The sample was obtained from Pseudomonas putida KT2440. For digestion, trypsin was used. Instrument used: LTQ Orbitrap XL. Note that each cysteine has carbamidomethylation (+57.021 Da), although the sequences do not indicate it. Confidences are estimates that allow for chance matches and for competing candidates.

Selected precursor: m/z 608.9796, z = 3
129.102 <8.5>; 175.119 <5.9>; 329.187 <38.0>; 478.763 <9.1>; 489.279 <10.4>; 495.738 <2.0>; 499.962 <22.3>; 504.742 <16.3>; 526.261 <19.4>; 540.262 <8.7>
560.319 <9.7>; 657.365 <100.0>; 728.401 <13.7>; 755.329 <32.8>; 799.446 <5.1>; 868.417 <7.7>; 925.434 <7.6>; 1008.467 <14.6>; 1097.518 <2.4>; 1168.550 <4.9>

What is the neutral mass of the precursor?
A neutral mass of 1823.917 Da follows from (m/z − 1.00728) × 3.

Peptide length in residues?
19 residues in total.

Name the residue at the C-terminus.
Arginine [R].

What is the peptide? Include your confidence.
1. [-17.0265]-QRVESGDLGTAAPAAGSVR, confident, 99%

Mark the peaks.
175.119 (y1); 329.187 (y7^2); 489.279 (y5); 504.742 (b10-H2O^2); 540.262 (b11-H2O^2); 560.319 (y6); 657.365 (y7); 728.401 (y8); 755.329 (b7); 799.446 (y9); 868.417 (b8); 925.434 (b9); 1008.467 (b10-H2O); 1097.518 (b11); 1168.550 (b12)

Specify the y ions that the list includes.
y1, y5, y6, y7, y8 and y9.